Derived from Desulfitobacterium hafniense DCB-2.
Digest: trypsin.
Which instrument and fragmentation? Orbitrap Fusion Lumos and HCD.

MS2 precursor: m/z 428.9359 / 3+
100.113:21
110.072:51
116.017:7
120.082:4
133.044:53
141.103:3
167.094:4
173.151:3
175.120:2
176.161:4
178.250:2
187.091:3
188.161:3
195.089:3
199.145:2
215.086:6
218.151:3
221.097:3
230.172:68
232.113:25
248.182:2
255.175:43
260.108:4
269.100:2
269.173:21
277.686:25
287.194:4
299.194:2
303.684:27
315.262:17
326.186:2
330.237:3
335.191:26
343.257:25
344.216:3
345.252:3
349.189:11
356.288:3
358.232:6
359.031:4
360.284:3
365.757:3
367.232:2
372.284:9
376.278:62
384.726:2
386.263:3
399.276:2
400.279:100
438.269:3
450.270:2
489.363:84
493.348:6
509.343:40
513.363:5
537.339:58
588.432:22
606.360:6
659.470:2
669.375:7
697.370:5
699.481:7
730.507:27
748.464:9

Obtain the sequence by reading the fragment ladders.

The precursor's neutral mass is 1283.786 Da, given m/z 428.9359 and charge 3+.

y ions, from the C-terminus, starting at water plus a proton (19.018):
y1 376.278: +357.260 = K(+229.16)
y2 489.363: +113.085 = L/I
y3 588.432: +99.069 = V
y4 748.464: +160.032 = C(+57.02)
Taking the last y ion from MH+ leaves 536.33 = an open gap

b series, read from the N-terminus, starting from a proton (1.007):
b1 343.257: +342.250 = L/I with the terminal +229.16
b2 400.279: +57.022 = G
b3 537.339: +137.060 = H
b4 697.370: +160.031 = C(+57.02)
From the final b ion to the whole peptide (MH+ minus water): 569.41 = an open gap

So the match is [TMT6plex]-IGHC[Carbamidomethyl]VLK[TMT6plex], and its mass works out to 1283.779 Da. Telling L from I takes more than these masses.

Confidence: near certain, 99%
Fragment assignments:
| m/z | ion |
|---|---|
| 376.278 | y1 |
| 489.363 | y2 |
| 588.432 | y3 |
| 748.464 | y4 |
| 343.257 | b1 |
| 400.279 | b2 |
| 537.339 | b3 |
| 269.173 | b3²⁺ |
| 697.370 | b4 |
| 349.189 | b4²⁺ |
| 315.262 | a1 |
| 372.284 | a2 |
| 509.343 | a3 |
| 669.375 | a4 |
| 167.094 | internal GH-CO |
| 195.089 | internal GH |
| 232.113 | internal C[Carbamidomethyl]V-CO |
| 260.108 | internal C[Carbamidomethyl]V |
| 110.072 | immonium H |
| 133.044 | immonium C(cam) |
| 230.172 | whole tag |